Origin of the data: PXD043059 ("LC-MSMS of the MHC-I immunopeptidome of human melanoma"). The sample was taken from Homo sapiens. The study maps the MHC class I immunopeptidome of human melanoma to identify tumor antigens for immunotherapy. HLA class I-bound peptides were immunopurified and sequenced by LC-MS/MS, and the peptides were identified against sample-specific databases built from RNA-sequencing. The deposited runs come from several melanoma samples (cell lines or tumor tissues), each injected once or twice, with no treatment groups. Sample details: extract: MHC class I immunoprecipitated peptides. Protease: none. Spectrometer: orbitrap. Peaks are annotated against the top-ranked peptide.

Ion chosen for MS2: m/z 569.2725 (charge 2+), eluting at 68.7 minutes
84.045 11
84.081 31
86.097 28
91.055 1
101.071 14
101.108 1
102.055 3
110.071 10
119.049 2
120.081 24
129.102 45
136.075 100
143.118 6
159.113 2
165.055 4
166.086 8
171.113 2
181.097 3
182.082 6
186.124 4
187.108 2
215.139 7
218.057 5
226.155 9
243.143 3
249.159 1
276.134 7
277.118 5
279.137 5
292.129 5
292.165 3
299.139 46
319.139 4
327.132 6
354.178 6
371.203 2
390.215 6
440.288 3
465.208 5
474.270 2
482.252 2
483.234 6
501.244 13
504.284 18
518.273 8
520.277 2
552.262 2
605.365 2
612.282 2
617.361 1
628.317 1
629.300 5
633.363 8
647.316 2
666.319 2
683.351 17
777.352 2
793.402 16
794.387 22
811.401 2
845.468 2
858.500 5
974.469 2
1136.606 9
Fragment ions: y1 at 166.086, y6 at 683.351, y7 at 811.401, y8 at 974.469, b2 at 327.132, y2-H2O at 276.134, y2-NH3 at 277.118, y6-NH3 at 666.319, y7-NH3 at 794.387, a2 at 299.139, internal GGK at 243.143, internal QGGK at 371.203, internal GGKF at 390.215, immonium Q-NH3 at 84.045, immonium K-NH3 at 84.081, immonium Q at 101.071, immonium K at 101.108, immonium F at 120.081, immonium Y at 136.075
Peptide: YYQGGKFQF
Match confidence: 99%
Mods: none
From protein: NEDD8-conjugating enzyme UBE2F (UBE2F, Q969M7)
Location: 75-83
Observed mass: 1136.530 Da
Order taken from the database: G4-Q8